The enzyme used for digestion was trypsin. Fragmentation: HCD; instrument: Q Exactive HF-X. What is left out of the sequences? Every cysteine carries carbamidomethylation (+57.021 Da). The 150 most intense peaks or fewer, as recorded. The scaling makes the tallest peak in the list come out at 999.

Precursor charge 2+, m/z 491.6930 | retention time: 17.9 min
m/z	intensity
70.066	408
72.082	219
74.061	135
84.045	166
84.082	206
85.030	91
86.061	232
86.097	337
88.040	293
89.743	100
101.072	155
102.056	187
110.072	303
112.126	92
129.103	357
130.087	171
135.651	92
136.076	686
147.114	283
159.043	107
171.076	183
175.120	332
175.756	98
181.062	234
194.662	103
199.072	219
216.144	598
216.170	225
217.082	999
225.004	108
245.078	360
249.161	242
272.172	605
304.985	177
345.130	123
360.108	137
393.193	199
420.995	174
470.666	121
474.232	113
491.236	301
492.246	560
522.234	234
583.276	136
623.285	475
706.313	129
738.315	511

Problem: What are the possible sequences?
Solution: {"DEDTESMR": "99%"}

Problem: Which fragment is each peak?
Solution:
ion	m/z
a2	217.082
y6	738.315
y5	623.285
b2	245.078
y1	175.120
a1	88.040
y4	522.234
y3	393.193
immonium E	102.056
immonium E-H2O	84.045
b3	360.108
immonium T	74.061

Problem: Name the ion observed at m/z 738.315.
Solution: What appears at m/z 738.315 is y6, namely the last 6 residues (DTESMR), charge 1+.